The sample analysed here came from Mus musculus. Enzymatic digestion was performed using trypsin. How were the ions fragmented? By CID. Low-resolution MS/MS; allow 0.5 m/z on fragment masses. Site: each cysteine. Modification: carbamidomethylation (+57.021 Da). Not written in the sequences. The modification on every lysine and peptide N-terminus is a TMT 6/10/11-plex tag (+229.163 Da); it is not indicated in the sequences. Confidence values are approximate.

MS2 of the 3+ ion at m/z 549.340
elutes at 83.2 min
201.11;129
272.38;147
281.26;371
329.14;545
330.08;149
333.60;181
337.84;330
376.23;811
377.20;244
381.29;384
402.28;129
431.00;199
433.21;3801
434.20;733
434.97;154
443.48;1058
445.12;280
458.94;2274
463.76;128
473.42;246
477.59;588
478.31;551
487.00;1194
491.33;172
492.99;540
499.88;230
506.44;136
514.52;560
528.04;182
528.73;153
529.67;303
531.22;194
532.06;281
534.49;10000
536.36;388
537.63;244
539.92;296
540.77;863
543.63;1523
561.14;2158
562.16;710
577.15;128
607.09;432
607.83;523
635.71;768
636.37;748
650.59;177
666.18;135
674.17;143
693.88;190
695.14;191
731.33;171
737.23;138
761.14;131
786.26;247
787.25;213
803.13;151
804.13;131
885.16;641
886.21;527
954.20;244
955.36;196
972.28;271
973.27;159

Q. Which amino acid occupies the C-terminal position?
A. Lysine, K.

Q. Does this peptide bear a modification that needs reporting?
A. Modifications to report: none.

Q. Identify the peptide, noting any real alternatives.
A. LSVWAVSLQGK
Reliability: 0.99
Competing matches: n/a

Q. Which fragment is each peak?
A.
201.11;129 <n/a>
272.38;147 <n/a>
281.26;371 <y3^2>
329.14;545 <n/a>
330.08;149 <n/a>
333.60;181 <n/a>
337.84;330 <y4^2>
376.23;811 <y1>
377.20;244 <y1 isotope>
381.29;384 <y5^2>
402.28;129 <n/a>
431.00;199 <n/a>
433.21;3801 <y2>
434.20;733 <n/a>
434.97;154 <n/a>
443.48;1058 <b6^2>
445.12;280 <n/a>
458.94;2274 <n/a>
463.76;128 <n/a>
473.42;246 <n/a>
477.59;588 <n/a>
478.31;551 <n/a>
487.00;1194 <b7^2>
491.33;172 <n/a>
492.99;540 <n/a>
499.88;230 <n/a>
506.44;136 <n/a>
514.52;560 <n/a>
528.04;182 <n/a>
528.73;153 <n/a>
529.67;303 <n/a>
531.22;194 <n/a>
532.06;281 <n/a>
534.49;10000 <b8-H2O^2>
536.36;388 <n/a>
537.63;244 <n/a>
539.92;296 <n/a>
540.77;863 <n/a>
543.63;1523 <n/a>
561.14;2158 <y3>
562.16;710 <y3 isotope>
577.15;128 <n/a>
607.09;432 <n/a>
607.83;523 <n/a>
635.71;768 <b10^2>
636.37;748 <n/a>
650.59;177 <n/a>
666.18;135 <n/a>
674.17;143 <n/a>
693.88;190 <n/a>
695.14;191 <n/a>
731.33;171 <n/a>
737.23;138 <n/a>
761.14;131 <n/a>
786.26;247 <b5>
787.25;213 <n/a>
803.13;151 <n/a>
804.13;131 <n/a>
885.16;641 <n/a>
886.21;527 <n/a>
954.20;244 <n/a>
955.36;196 <n/a>
972.28;271 <b7>
973.27;159 <b7 isotope>

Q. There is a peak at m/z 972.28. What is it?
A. That peak, m/z 972.28, is b7: the first 7 residues (LSVWAVS), charge 1+.